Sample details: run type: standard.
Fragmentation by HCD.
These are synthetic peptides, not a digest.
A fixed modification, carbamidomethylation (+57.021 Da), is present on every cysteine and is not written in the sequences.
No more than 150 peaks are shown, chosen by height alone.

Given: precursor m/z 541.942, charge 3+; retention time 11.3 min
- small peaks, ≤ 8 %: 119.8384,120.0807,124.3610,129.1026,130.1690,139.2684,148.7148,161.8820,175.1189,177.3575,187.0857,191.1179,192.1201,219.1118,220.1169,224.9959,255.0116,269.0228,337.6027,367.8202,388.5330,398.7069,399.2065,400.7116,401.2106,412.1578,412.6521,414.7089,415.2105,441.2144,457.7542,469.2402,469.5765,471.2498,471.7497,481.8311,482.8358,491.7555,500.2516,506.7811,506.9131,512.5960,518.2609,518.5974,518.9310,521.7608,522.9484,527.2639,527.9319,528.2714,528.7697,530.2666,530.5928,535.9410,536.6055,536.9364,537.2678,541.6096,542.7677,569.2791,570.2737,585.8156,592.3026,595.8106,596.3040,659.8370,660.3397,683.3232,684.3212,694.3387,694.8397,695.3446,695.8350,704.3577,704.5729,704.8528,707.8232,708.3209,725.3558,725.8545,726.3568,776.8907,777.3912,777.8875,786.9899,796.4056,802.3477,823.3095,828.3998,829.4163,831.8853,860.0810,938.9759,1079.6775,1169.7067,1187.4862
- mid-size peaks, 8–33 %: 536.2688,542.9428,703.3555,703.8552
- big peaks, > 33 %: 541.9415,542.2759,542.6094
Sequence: AFSQRTHLNQHER (99%)
Mods: none | Calculated monoisotopic mass: 1622.8026 Da | Matched intensity: 90%
Peaks accounted for: y1+ (175.1189); y4+ (569.2791); y5+ (683.3232); y6+ (796.4056); y6++ (398.7069); y9++ (595.8106); y10++ (659.8370); y11++ (703.3555); y11+++ (469.2402); y12++ (776.8907); y12+++ (518.2609); b2+ (219.1118); b7++ (414.7089); b8++ (471.2498); b10++ (592.3026); b12++ (725.3558); y11-NH3++ (694.8397); a2+ (191.1179); p-H2O+++ (535.9410); p-NH3+++ (536.2688); p+++ (541.9415); imm(F) (120.0807); a2+ iso1 (192.1201); b2+ iso1 (220.1169); y6++ iso1 (399.2065); b7++ iso1 (415.2105); y11+++ iso1 (469.5765); b8++ iso1 (471.7497); y12+++ iso1 (518.5974); y12+++ iso2 (518.9310); p-NH3+++ iso1 (536.6055); p-NH3+++ iso2 (536.9364); p-NH3+++ iso3 (537.2678); p+++ iso1 (542.2759); p+++ iso2 (542.6094); p+++ iso3 (542.9428); y10++ iso1 (660.3397); y5+ iso1 (684.3212); y11-NH3++ iso1 (695.3446); y11++ iso1 (703.8552); y11++ iso2 (704.3577); y11++ iso3 (704.8528); b12++ iso1 (725.8545); b12++ iso2 (726.3568); y12++ iso1 (777.3912); y12++ iso2 (777.8875)